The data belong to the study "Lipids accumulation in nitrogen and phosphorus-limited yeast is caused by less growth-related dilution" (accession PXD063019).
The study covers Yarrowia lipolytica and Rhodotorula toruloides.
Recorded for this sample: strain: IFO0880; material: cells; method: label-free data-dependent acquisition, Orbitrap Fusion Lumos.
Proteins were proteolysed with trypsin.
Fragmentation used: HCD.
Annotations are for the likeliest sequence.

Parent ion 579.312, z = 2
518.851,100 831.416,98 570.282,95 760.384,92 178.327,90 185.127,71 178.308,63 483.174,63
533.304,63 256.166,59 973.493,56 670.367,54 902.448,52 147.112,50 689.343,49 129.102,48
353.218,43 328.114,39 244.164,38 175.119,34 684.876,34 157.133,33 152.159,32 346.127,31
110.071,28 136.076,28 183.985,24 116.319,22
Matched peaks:
831.416,y9
760.384,y8
185.127,b2
256.166,b3
973.493,y11
902.448,y10
147.112,y1
689.343,y7
129.102,y1-H2O
244.164,y2
157.133,a2
Plausible peptides:
1) LAAAAAGTSAEPK, 99%
Modified residues: none
Theoretical neutral mass: 1156.6088 Da
Explained intensity: 43%
Cleavages seen: 7 of 12
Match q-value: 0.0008
Organism: Rhodotorula toruloides
Order not fixed by the main ion series: L1-A2, G7-E11